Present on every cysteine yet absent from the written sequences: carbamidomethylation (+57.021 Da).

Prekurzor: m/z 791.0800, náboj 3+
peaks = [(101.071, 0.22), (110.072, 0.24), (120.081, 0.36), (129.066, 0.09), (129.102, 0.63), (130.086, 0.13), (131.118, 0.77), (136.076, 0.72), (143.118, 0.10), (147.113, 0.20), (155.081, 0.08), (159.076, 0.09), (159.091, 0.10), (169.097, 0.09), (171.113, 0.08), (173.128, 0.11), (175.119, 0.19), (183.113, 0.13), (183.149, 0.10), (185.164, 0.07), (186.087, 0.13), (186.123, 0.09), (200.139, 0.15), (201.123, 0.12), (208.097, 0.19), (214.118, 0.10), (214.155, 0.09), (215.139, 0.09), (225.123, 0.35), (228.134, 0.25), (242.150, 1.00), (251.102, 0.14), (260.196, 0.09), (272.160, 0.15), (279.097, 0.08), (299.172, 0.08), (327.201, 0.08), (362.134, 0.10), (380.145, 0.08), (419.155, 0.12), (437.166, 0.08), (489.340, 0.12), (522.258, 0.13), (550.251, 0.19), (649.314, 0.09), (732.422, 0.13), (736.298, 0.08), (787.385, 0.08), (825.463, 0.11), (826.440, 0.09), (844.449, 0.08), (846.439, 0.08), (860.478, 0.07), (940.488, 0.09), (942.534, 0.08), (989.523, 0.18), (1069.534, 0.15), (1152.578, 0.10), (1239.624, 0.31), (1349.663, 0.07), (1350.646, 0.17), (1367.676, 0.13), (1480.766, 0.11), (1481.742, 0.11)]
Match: LQVDYTGLIQSYEQNETKLK picked at isotope +1
Assignment confidence: 0.90
Close rivals: -
Formula: C105H168N26O36 | Theoretical neutral mass: 2369.2115 Da | Protein: Thyroid receptor-interacting protein 11 (TRIP11, Q15643) | Species: Homo sapiens | Stretches of unproven order: L1-Q2, V3-L8, N15-E16, T17-K18
Interpreted peaks: 101.071 -> imm(Q), 129.102 -> y1-H2O, 130.086 -> y1-NH3, 136.076 -> imm(Y), 147.113 -> y1, 214.155 -> a2, 225.123 -> b2-NH3, 242.150 -> b2, 260.196 -> y2, 272.160 -> int(TGL), 362.134 -> int(DYT-H2O), 380.145 -> int(DYT), 437.166 -> int(DYTG), 489.340 -> y4, 732.422 -> y6, 860.478 -> y7, 989.523 -> y8, 1152.578 -> y9, 1239.624 -> y10, 1349.663 -> y11-H2O, 1350.646 -> y11-NH3, 1367.676 -> y11, 1480.766 -> y12

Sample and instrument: The analysed material came from Homo sapiens. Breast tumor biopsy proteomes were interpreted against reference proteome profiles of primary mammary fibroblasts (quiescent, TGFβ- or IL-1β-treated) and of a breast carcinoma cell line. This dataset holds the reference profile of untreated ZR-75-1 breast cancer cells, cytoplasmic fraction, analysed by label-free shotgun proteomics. Experimental condition: strain: ZR-75-1; material: cultured breast cancer cells; health: breast carcinoma cell line; method: label-free LC-MS/MS, Q Exactive. The proteins were cleaved with trypsin. Frag. method: HCD.